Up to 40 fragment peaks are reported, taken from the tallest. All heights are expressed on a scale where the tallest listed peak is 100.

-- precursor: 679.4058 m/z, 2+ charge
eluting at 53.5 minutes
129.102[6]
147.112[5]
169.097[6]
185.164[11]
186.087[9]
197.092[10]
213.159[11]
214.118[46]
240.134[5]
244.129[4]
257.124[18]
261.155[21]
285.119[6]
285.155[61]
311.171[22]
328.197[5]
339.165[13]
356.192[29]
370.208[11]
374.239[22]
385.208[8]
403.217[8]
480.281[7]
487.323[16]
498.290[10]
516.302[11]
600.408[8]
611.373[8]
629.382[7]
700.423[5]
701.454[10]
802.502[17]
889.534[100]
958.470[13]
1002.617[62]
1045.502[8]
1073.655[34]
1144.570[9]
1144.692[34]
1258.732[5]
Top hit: VNAAISTTLLINK
Posterior probability: 0.99
Competing matches: none
Elemental formula: C60H108N16O19
Calculated mass: 1356.7977 Da
Precursor error: -0.5 ppm
Share of listed intensity explained: 79%
Measured neutral mass: 1356.797 Da
Ion assignments: y1-H2O+ (129.10) | y1+ (147.11) | internal-NA (186.09) | b2-NH3+ (197.09) | b2+ (214.12) | y2-NH3+ (244.13) | internal-NAA (257.12) | y2+ (261.16) | b3+ (285.16) | a4+ (328.20) | b4-NH3+ (339.17) | b4+ (356.19) | internal-NAAI (370.21) | y3+ (374.24) | internal-ISTT (403.22) | y4+ (487.32) | y5+ (600.41) | y6+ (701.45) | y7+ (802.50) | y8+ (889.53) | y9+ (1002.62) | y10+ (1073.66) | y11+ (1144.69) | y12+ (1258.73)

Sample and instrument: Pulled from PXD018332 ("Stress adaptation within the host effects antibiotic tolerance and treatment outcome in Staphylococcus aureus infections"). The sample was obtained from Staphylococcus aureus. Recorded for this sample: extract: insoluble protein fraction, trypsin digest. Enzyme: trypsin. These spectra were measured on Q Exactive.